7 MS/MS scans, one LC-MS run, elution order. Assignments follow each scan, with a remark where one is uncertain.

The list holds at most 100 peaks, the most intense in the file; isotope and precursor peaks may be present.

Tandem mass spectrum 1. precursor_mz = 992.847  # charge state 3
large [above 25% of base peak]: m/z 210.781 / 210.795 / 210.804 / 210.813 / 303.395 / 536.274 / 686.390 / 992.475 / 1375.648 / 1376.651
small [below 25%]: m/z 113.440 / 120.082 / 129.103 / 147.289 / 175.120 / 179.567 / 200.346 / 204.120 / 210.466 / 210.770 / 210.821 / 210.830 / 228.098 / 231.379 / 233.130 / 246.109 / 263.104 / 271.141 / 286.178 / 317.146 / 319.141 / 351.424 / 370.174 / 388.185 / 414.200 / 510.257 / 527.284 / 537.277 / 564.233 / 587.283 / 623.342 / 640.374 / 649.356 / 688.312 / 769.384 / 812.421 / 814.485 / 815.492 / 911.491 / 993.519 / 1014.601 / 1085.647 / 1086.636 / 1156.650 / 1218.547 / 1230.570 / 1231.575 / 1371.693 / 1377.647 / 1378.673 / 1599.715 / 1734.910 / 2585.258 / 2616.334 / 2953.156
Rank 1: unassigned

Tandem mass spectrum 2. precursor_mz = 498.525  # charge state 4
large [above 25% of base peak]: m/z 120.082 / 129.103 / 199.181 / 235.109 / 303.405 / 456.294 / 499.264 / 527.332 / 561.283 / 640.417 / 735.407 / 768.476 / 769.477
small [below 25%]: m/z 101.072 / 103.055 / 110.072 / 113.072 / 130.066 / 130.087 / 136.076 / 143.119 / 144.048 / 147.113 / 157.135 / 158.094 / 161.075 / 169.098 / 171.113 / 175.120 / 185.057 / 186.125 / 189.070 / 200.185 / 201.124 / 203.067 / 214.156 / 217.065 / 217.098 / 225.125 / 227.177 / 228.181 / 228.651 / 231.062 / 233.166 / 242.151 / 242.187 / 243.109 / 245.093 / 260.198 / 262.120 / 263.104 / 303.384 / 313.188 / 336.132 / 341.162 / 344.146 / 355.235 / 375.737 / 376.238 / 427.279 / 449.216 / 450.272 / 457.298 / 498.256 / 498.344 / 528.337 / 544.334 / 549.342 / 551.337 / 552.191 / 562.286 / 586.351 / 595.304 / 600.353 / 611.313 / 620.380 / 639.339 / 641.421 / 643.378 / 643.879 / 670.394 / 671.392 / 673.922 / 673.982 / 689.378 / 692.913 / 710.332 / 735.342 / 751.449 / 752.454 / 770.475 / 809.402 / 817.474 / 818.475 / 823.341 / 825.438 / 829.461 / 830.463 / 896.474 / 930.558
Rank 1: none found
Several fragments fit a peptide of similar m/z: LIQLAPALR, 2+, precursor 497.83. Ions: y1 175.120, b2 227.177, b3 355.235, y4 456.294, y5 527.332, y6 640.417, y7 768.476

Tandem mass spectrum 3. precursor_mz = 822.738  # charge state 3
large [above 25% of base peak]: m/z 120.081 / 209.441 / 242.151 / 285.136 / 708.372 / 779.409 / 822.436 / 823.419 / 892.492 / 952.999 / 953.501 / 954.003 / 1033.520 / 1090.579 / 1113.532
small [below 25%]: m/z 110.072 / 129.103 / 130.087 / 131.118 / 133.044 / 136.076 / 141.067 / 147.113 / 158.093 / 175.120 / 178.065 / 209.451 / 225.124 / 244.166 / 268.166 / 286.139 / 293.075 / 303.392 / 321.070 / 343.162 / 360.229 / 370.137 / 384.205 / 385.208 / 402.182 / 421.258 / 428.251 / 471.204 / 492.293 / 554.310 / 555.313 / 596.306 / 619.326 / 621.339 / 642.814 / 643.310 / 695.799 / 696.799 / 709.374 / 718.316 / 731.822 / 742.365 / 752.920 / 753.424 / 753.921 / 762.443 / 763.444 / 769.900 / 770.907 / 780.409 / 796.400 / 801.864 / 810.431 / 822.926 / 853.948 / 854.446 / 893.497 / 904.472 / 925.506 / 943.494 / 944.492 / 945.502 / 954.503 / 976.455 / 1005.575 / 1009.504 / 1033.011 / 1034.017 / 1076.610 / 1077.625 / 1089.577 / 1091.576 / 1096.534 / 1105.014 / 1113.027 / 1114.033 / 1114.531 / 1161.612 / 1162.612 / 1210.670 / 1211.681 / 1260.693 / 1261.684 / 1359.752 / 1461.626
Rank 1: LQC[Carbamidomethyl]C[Carbamidomethyl]PTSDGSGAAILASEAFVRR (confidence 90%)
Fragment assignments:
120.081 F immonium
133.044 C(cam) immonium
158.093 y1-NH3
175.120 y1
225.124 b2-NH3
242.151 b2
402.182 b3
752.920 y15++
753.424 y15++ isotope
753.921 y15++ 2nd isotope
810.431 y16++
853.948 y17++
854.446 y17++ isotope
904.472 y18++
952.999 y19++
953.501 y19++ isotope
954.003 y19++ 2nd isotope
954.503 y19++ 3rd isotope
1033.011 y20++
1033.520 y20++ isotope
1034.017 y20++ 2nd isotope
1113.027 y21++
1113.532 y21++ isotope
1114.033 y21++ 2nd isotope
1114.531 y21++ 3rd isotope

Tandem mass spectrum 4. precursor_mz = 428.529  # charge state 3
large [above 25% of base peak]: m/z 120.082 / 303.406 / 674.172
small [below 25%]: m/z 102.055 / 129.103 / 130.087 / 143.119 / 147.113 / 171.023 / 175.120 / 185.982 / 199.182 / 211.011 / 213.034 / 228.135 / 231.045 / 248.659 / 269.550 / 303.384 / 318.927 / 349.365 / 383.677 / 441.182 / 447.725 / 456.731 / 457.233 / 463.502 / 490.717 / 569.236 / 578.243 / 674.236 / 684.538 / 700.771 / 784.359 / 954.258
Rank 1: unknown

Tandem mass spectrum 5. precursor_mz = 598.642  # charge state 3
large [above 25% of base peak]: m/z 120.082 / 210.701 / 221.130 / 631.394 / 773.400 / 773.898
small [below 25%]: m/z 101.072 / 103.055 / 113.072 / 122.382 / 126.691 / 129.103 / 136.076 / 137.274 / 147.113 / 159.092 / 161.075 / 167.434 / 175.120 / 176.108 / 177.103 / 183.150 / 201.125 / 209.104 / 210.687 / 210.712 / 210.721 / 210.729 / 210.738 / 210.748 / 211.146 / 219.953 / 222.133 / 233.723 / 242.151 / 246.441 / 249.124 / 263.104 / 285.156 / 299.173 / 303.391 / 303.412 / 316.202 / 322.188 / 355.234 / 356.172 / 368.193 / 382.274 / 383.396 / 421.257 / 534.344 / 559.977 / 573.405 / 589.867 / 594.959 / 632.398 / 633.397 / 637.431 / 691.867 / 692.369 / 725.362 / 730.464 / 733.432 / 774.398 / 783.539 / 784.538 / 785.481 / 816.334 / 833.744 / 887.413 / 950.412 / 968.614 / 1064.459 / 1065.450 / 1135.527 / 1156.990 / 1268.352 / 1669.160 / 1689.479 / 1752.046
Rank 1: not identified

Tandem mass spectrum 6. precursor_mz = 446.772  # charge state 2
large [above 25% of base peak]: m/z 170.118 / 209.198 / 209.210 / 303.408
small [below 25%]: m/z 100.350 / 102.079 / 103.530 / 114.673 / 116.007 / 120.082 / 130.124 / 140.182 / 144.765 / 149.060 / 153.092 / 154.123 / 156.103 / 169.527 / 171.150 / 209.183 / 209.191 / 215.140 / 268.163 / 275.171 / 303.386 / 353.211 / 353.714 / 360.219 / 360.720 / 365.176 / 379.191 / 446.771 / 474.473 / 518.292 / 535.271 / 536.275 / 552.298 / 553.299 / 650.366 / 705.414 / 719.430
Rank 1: no confident match

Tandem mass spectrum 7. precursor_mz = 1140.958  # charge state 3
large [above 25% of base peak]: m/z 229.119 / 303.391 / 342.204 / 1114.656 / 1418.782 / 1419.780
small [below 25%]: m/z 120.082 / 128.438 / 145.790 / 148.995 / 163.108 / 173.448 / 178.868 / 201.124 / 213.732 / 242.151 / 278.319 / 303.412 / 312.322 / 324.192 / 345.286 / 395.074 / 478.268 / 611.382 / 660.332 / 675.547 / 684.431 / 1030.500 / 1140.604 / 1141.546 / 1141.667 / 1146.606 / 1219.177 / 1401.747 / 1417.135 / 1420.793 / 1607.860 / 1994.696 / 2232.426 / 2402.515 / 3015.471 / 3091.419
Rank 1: no reliable match

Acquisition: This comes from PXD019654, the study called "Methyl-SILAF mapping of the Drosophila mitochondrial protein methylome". Organism(s): Drosophila melanogaster. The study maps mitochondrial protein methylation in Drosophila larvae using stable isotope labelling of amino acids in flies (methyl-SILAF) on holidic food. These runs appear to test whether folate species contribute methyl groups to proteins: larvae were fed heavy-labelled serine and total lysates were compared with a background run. Peptides were produced with trypsin as the protease. MS/MS fragmentation: HCD.